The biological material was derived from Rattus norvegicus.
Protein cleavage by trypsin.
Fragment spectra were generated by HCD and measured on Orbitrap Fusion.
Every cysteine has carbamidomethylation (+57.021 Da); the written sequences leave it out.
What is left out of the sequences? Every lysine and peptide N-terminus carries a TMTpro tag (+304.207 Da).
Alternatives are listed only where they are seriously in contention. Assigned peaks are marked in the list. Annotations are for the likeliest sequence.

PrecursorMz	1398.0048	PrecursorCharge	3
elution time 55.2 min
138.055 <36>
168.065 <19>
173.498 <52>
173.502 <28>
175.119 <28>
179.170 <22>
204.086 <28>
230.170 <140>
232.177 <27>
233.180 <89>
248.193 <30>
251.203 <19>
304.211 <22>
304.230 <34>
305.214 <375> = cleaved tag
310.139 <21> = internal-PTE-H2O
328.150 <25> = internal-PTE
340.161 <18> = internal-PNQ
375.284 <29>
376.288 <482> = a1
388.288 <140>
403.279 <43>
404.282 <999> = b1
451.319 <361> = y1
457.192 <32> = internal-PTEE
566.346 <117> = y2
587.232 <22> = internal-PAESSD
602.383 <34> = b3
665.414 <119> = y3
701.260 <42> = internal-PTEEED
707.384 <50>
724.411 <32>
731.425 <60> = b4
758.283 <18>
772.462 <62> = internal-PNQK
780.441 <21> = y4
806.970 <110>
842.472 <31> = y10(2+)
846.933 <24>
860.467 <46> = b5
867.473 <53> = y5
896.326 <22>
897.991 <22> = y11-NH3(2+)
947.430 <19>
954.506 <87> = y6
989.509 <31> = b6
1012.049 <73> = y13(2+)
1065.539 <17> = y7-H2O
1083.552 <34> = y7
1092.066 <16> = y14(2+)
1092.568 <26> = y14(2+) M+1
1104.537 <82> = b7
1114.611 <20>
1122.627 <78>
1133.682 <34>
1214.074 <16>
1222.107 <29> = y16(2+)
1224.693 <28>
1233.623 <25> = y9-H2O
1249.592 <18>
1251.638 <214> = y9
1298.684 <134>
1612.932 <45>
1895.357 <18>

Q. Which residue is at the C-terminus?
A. Residue: lysine (K).

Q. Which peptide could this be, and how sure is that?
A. {"VPTEEEDGSSVEADMECPNQKPAESSDVDK": 0.99}

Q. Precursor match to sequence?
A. We calculate m/z 1398.0049, so the error is -0.1 ppm.